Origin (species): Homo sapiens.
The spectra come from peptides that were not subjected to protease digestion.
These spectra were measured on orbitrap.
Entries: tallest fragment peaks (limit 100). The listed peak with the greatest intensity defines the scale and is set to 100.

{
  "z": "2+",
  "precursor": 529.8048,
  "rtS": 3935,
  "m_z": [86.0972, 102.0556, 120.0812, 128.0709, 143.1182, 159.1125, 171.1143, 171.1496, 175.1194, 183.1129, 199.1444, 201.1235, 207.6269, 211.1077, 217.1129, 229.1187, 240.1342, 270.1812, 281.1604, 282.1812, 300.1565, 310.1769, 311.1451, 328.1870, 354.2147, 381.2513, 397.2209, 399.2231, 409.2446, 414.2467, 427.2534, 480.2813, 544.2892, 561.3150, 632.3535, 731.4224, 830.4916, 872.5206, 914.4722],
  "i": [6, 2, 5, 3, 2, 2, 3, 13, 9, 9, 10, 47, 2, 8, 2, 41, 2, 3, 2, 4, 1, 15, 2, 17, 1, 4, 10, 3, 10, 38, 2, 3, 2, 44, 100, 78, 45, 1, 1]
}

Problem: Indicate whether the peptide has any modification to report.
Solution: No reportable modification.

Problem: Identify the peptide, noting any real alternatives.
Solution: EVVVAFPAAR - very strong

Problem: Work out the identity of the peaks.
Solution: 175.1194 y1 | 414.2467 y4 | 561.3150 y5 | 281.1604 y5^2 | 632.3535 y6 | 731.4224 y7 | 830.4916 y8 | 229.1187 b2 | 328.1870 b3 | 427.2534 b4 | 397.2209 y4-NH3 | 544.2892 y5-NH3 | 211.1077 b2-H2O | 310.1769 b3-H2O | 409.2446 b4-H2O | 480.2813 b5-H2O | 102.0556 a1 | 201.1235 a2 | 143.1182 VA-CO internal | 171.1143 VA internal | 171.1496 VV-CO internal | 199.1444 VV internal | 240.1342 PAA internal | 270.1812 VVA internal | 120.0812 F immonium

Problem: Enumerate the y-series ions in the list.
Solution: y1, y4, y5, y6, y7 and y8.